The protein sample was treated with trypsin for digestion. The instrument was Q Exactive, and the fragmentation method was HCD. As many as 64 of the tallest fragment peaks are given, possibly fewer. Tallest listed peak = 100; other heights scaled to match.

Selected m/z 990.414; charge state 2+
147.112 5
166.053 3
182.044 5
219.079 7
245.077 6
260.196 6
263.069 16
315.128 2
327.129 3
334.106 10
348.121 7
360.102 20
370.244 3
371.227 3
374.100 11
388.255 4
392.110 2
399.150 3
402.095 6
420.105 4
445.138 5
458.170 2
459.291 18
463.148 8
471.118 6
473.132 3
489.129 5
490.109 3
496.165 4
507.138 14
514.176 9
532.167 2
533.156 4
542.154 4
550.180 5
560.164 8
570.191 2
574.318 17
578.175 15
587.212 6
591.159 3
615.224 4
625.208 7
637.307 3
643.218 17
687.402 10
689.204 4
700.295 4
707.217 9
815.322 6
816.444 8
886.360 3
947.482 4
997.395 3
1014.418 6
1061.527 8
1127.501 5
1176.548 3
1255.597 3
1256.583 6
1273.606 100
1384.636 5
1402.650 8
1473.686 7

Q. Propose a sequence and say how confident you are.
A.
* DEDM(+15.99)AEPDNMEIDAQIK - 99%

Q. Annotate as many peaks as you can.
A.
147.112	y1
260.196	y2
388.255	y3
459.291	y4
574.318	y5
687.402	y6
816.444	y7
947.482	y8
1061.527	y9
1176.548	y10
1273.606	y11
637.307	y11 2+
1402.650	y12
1473.686	y13
245.077	b2
360.102	b3
507.138	b4
578.175	b5
707.217	b6
370.244	y3-H2O
371.227	y3-NH3
1255.597	y11-H2O
1256.583	y11-NH3
1384.636	y12-H2O
489.129	b4-H2O
514.176	b5-CH4SO
560.164	b5-H2O
643.218	b6-CH4SO
689.204	b6-H2O
550.180	a5
219.079	int M(+15.99)A
263.069	int DM(+15.99)
315.128	int DAQ
327.129	int PDN
334.106	int DM(+15.99)A
348.121	int M(+15.99)AE
374.100	int EDM(+15.99)-H2O
392.110	int EDM(+15.99)
458.170	int PDNM
463.148	int EDM(+15.99)A
587.212	int PDNME
700.295	int PDNMEI

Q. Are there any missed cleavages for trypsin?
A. Zero.

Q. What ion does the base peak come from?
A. The signal at m/z 1273.606 is annotated y11: the last 11 residues (PDNMEIDAQIK), charge 1+.

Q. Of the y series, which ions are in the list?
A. y1, y2, y3, y4, y5, y6, y7, y8, y9, y10, y11, y12 and y13.

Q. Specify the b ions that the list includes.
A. b2, b3, b4, b5 and b6.